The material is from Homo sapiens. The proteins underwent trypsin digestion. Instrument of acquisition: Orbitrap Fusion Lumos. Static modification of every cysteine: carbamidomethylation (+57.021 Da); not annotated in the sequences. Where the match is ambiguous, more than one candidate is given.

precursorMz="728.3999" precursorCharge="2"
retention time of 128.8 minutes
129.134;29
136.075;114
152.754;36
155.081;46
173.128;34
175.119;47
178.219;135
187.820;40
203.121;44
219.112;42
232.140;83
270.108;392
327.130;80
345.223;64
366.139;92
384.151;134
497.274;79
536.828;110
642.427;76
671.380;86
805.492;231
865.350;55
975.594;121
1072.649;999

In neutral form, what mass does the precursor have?
1454.785 Da, from (m/z − 1.00728) × 2.

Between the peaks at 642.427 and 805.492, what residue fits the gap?
The gap equals 163.065 and corresponds to tyrosine (Y), which has a residue mass of 163.063.

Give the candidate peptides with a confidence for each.
GGPGDPGLYLALLGR (very high)

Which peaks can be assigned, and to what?
imm Y 136.075, int(GP) 155.081, y1 175.119, y2 232.140, int(PGD) 270.108, int(GPGD) 327.130, y3 345.223, b5-18 366.139, b5 384.151, y10^2 536.828, y6 642.427, y13^2 671.380, y7 805.492, y9 975.594, y10 1072.649

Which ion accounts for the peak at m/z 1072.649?
m/z 1072.649 is labelled y10, which refers to the last 10 residues (PGLYLALLGR), charge 1+.

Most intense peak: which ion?
The signal at m/z 1072.649 corresponds to y10, namely the last 10 residues (PGLYLALLGR), charge 1+.

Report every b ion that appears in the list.
b5.

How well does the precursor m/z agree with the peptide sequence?
Calculation gives m/z 728.4014, hence an error of -2.0 ppm.